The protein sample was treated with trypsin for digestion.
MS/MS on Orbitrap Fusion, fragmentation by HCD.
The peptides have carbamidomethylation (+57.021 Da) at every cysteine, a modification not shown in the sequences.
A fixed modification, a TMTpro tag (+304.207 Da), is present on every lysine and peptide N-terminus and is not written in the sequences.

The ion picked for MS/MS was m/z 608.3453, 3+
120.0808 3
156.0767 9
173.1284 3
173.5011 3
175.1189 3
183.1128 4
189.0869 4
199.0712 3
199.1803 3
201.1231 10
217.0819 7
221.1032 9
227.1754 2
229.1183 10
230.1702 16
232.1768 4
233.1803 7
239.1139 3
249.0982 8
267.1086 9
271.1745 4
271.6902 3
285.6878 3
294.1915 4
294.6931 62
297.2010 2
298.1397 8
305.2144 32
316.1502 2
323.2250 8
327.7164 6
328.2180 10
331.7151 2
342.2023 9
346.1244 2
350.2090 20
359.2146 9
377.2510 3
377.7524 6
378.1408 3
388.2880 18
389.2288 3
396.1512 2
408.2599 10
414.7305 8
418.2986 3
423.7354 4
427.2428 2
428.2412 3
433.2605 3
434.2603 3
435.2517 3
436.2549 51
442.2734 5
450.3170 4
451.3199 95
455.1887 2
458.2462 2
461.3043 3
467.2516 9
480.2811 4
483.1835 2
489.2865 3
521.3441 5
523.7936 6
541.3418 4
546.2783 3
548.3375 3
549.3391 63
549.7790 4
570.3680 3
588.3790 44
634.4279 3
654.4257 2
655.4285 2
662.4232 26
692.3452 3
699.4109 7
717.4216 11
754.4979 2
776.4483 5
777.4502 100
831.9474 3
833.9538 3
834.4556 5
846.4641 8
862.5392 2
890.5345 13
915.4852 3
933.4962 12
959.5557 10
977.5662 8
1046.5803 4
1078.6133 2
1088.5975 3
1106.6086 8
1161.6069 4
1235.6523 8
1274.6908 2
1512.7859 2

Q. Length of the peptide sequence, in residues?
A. 10 amino acid residues.

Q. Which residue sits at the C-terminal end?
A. The residue is lysine (K).

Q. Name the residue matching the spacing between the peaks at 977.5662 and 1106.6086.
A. The difference is 129.0424, which corresponds to glutamate (E), residue mass 129.0426.

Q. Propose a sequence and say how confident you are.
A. MLLDLSEEHK (prob. 99%)

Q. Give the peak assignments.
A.
777.4502: b4
451.3199: y1
549.3391: b2
294.6931: y2 2+
436.2549: b1
588.3790: y2
305.2144: intact tag
662.4232: b3
350.2090: y3-H2O 2+
890.5345: b5
933.4962: y5
717.4216: y3
201.1231: internal-LS
229.1183: internal-LD
408.2599: a1
959.5557: b6-H2O
359.2146: y3 2+
467.2516: y5 2+
267.1086: internal-EH
342.2023: internal-LLD
977.5662: b6
298.1397: internal-DLS-H2O
249.0982: internal-EH-H2O
846.4641: y4
1235.6523: b8
414.7305: y4-H2O 2+
1106.6086: b7
217.0819: internal-SE
699.4109: y3-H2O
523.7936: y6 2+
521.3441: a2
189.0869: internal-SE-CO
1161.6069: y7
1046.5803: y6
183.1128: internal-LS-H2O
423.7354: y4 2+
634.4279: a3
1088.5975: b7-H2O
199.0712: internal-SE-H2O
570.3680: y2-H2O
239.1139: internal-EH-CO
378.1408: internal-EEH-H2O
173.1284: internal-LS-CO
915.4852: y5-H2O
199.1803: internal-LL-CO
396.1512: internal-EEH
1274.6908: y8
316.1502: internal-DLS
862.5392: a5
346.1244: internal-SEE
483.1835: internal-SEEH
458.2462: y5-H2O 2+
227.1754: internal-LL
1078.6133: a7

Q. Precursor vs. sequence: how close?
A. theoretical_mz=608.3458; error=-0.8 ppm.

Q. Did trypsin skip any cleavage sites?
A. Missed sites: 0.

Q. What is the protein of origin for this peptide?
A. COMM domain containing 2 (Predicted), isoform CRA_c (Commd2, A6JVG7), residues 1 to 10; it is shared, with other genes numbering 1.